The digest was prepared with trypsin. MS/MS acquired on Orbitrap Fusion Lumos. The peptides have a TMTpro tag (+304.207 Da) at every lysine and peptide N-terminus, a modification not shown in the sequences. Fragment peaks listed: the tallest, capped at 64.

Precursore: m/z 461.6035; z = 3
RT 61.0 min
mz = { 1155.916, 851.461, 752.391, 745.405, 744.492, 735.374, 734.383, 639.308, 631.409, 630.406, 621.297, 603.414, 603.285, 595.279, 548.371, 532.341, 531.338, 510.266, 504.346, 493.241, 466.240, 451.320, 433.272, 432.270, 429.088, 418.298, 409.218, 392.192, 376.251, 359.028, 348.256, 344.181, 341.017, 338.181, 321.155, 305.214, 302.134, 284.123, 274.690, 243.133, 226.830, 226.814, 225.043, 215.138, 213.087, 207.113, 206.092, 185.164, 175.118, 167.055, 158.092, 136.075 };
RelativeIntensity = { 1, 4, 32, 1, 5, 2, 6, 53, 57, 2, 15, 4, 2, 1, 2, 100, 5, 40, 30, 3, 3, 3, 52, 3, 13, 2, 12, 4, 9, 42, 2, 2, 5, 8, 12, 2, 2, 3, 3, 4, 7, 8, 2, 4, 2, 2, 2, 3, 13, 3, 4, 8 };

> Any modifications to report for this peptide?
None to report.

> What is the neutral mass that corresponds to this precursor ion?
Neutral mass = 3 × (m/z − 1.00728) = 1381.789 Da.

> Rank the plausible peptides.
1. AGVVLETAYR	high, 99%

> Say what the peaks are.
136.075 (imm(Y)), 158.092 (y1-17), 175.118 (y1), 215.138 (LE-28 internal), 243.133 (LE internal), 284.123 (ETA-18 internal), 302.134 (ETA internal), 305.214 (intact tag), 321.155 (y2-17), 338.181 (y2), 344.181 (LET internal), 348.256 (a1), 376.251 (b1), 392.192 (y3-17), 409.218 (y3), 433.272 (b2), 493.241 (y4-17), 504.346 (a3), 510.266 (y4), 532.341 (b3), 603.414 (a4), 621.297 (y5-18), 631.409 (b4), 639.308 (y5), 734.383 (y6-18), 744.492 (b5), 752.391 (y6), 851.461 (y7)

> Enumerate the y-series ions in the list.
y1, y2, y3, y4, y5, y6 and y7.